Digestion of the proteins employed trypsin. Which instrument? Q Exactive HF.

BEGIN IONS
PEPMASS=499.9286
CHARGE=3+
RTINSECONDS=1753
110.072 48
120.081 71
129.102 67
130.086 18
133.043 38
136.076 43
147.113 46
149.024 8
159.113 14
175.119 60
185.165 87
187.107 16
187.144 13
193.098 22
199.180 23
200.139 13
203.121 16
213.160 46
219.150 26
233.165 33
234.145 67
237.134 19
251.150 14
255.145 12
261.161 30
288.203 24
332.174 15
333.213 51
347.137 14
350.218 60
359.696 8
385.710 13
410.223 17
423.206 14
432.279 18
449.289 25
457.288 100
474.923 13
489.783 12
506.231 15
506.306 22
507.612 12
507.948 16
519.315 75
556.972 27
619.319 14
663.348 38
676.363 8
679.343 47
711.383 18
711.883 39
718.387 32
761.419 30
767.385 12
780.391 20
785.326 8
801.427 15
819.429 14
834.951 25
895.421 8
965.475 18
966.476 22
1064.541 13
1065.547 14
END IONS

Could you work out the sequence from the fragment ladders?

Precursor m/z 499.9286 at 3+ works out to 1496.764 Da neutral mass.

From the C-terminus, the y series, with water plus one proton (19.018) as its origin:
y1 147.113: +128.095 = K
y2 234.145: +87.032 = S
y3 333.213: +99.068 = V
y4 432.279: +99.066 = V
y5 519.315: +87.036 = S
y6 679.343: +160.028 = C(+57.02)
y7 780.391: +101.048 = T
y8 895.421: +115.030 = D
Beyond the last y ion, up to the whole peptide (MH+): 602.35 = residues left unassigned

b series | from N-terminus | start H+ (1.007):
b2 213.160: +212.153 = a gap that could be L/I + V
b3 350.218: +137.058 = H
b4 449.289: +99.071 = V
b5 506.306: +57.017 = G
b7 718.387: +212.081 = a gap that could be D + P
b8 819.429: +101.042 = T

b 506.306 plus y 895.421 differs from the neutral mass plus two protons by 97.05 = P

Reading, N- to C-terminus: [212.153]HVGPDTC(cam)SVVSK (unresolved stretches are given as masses).

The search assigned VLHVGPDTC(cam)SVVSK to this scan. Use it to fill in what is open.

212.153: VL, 212.152 by calculation
The peptide's calculated mass is 1496.766 Da.

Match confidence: high, 99%
Ions assigned:
a2: 185.165
y5: 519.315
y1-18: 129.102
y2: 234.145
b3: 350.218
y3: 333.213
imm H: 110.072
y6: 679.343
y1: 147.113
b2: 213.160
imm C(cam): 133.043
b7: 718.387
b4: 449.289
b5: 506.306
y7: 780.391
internal HV: 237.134
y4: 432.279
y1-17: 130.086
b8^2: 410.223
internal SV: 187.107
b8-18: 801.427
b8: 819.429
internal LH: 251.150
internal SV-28: 159.113
internal C(cam)SV: 347.137
b7^2: 359.696
y8: 895.421